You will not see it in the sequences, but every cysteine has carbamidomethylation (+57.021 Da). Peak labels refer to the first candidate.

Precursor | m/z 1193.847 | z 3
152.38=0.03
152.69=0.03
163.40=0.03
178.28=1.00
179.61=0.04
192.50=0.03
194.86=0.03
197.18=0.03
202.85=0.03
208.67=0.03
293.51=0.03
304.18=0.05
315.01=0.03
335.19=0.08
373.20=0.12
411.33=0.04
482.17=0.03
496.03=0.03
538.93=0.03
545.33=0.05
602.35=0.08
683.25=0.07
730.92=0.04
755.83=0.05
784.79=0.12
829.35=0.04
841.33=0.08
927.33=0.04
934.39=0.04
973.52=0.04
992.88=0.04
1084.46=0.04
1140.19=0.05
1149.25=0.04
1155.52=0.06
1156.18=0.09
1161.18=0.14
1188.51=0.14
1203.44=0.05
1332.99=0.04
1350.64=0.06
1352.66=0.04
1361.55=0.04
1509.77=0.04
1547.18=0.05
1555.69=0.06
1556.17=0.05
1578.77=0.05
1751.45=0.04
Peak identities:
- 304.18: b2
- 335.19: y3
- 373.20: b3-H3PO4
- 545.33: y5
- 602.35: y6
- 683.25: b5
- 784.79: b12²⁺
- 829.35: b7-H3PO4
- 841.33: b13²⁺
- 927.33: b7
- 973.52: y9
- 992.88: b16-H2O²⁺
- 1161.18: prec-H3PO4³⁺
- 1203.44: b9
- 1350.64: y12
Ranked matches:
#1 RFS[Phospho]PDEDFEHNNLSSM[Oxidation]NLDFDIEEGPITSK	90%
Calculated monoisotopic mass: 3578.5185 Da
Explained intensity: 30%
Cleavages seen: 11 of 29
Protein: Sister chromatid cohesion protein 1 (MCD1, Q12158)
Protein positions: 181-210
Measured neutral mass: 3578.519 Da

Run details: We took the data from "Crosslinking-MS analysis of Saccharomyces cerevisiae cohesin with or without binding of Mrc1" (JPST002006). Material from Saccharomyces cerevisiae was analysed. Crosslinking mass spectrometry of purified Saccharomyces cerevisiae cohesin mixed with the replication fork factors Tof1-Csm3 and Chl1, with or without Mrc1, was used to map direct protein contacts between replisome components and cohesin. Crosslinked peptides were enriched by size exclusion chromatography fractionation before LC-MS. Sample conditions: material: purified proteins (cohesin, Tof1-Csm3, Chl1); treatment: with Mrc1; extract: size exclusion chromatography crosslink enrichment; fraction: SEC fraction 7. Digestion enzyme: trypsin. Acquired on Orbitrap Fusion Lumos.